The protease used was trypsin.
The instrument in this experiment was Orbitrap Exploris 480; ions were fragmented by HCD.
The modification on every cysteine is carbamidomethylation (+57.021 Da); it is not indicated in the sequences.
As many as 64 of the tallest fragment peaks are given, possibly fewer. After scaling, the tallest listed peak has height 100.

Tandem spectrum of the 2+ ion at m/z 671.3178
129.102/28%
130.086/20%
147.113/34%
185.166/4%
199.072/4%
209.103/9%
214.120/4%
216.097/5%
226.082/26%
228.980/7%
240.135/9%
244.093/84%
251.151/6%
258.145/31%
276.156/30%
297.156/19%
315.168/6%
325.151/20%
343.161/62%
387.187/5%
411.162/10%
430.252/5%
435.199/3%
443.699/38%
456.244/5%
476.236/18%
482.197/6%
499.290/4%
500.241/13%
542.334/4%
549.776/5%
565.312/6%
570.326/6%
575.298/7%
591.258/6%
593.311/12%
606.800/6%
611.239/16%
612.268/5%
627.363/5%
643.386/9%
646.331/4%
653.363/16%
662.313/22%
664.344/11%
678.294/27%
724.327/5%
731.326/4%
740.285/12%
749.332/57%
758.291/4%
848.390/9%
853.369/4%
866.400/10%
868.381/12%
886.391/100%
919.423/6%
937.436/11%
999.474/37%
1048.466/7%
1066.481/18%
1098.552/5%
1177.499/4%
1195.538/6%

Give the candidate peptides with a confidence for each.
#1 ENVIHASDAEEK, 99%

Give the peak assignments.
129.10: y1-H2O+, 130.09: y1-NH3+, 147.11: y1+, 209.10: internal HA, 214.12: internal NV, 216.10: a2+, 226.08: b2-H2O+, 244.09: b2+, 251.15: internal IH, 258.15: y2-H2O+, 276.16: y2+, 315.17: a3+, 325.15: b3-H2O+, 343.16: b3+, 387.19: y3-H2O+, 411.16: internal HASD, 443.70: y8++, 456.24: b4+, 476.24: y4+, 500.24: y9++, 549.78: y10++, 575.30: b5-H2O+, 591.26: y5+, 606.80: y11++, 646.33: b6-H2O+, 662.31: p-H2O++, 664.34: b6+, 678.29: y6+, 731.33: y7-H2O+, 749.33: y7+, 848.39: b8-H2O+, 866.40: b8+, 868.38: y8-H2O+, 886.39: y8+, 919.42: b9-H2O+, 937.44: b9+, 999.47: y9+, 1048.47: b10-H2O+, 1066.48: b10+, 1098.55: y10+